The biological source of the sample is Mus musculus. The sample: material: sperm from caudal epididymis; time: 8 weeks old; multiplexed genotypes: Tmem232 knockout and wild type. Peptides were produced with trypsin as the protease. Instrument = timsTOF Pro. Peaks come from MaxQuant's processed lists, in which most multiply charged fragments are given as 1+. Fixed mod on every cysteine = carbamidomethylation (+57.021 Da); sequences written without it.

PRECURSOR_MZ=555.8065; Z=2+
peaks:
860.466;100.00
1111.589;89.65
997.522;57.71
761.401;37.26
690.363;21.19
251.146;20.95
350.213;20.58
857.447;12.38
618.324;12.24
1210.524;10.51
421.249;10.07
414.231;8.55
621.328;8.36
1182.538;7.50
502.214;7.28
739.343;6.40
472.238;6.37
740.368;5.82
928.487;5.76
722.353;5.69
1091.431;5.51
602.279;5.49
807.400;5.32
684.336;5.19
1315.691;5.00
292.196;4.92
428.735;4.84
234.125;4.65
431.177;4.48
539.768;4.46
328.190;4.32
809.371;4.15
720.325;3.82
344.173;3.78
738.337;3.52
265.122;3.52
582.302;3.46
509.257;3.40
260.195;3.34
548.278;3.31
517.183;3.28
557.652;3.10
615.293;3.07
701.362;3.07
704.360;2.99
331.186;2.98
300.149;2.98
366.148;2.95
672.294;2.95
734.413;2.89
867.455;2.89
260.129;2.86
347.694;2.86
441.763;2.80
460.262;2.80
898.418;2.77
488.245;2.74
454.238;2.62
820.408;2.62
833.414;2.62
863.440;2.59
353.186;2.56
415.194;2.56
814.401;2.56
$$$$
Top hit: LHVAAETEIK, confident
Modifications: none
Explained intensity: 47%
Backbone bonds with an ion: 6 of 9
Neutral mass: 1109.598 Da
Residues the ladder does not order: A5-E6, T7-E8, I9-K10
Interpreted peaks: 251.146 [b2], 260.195 [y2], 350.213 [b3], 421.249 [b4], 621.328 [b6], 690.363 [y6], 704.360 [b7-H2O], 761.401 [y7], 833.414 [b8-H2O], 860.466 [y8], 997.522 [y9]